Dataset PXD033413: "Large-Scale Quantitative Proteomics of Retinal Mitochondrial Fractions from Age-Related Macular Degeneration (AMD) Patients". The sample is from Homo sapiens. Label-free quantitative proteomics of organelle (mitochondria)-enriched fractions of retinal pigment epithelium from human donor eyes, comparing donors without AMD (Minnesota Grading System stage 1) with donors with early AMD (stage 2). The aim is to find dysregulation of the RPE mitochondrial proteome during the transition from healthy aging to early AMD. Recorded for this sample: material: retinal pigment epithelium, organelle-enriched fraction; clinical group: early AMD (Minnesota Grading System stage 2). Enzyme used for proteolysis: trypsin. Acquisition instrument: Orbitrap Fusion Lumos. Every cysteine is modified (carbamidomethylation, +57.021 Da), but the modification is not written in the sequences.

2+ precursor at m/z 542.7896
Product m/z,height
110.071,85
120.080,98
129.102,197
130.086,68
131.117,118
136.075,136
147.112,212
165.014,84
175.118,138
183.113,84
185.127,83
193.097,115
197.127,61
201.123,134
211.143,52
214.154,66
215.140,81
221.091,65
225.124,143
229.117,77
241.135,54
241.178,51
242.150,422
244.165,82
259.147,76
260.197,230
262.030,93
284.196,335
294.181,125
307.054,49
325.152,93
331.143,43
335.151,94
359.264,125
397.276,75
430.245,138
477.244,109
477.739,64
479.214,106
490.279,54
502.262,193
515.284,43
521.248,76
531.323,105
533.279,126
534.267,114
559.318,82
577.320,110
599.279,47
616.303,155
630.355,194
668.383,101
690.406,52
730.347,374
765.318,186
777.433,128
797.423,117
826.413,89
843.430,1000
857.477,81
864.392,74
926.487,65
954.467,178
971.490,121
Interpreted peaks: y7 (843.430); b2 (242.150); y6 (730.347); y4 (502.262); y8-NH3 (954.467); y5 (616.303); b2-NH3 (225.124); y1 (175.118); y8 (971.490); y8-H2O^2 (477.244); a2 (214.154); y8-NH3^2 (477.739); y5-NH3 (599.279)
Likeliest peptide: IQLNNPTER
Chance of being right: 0.99
Molecular formula: C45H77N15O16
Theoretical neutral mass: 1083.5673 Da
Precursor mass error: -2.4 ppm
Share of listed intensity explained: 36%
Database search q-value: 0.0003
Neutral mass: 1083.565 Da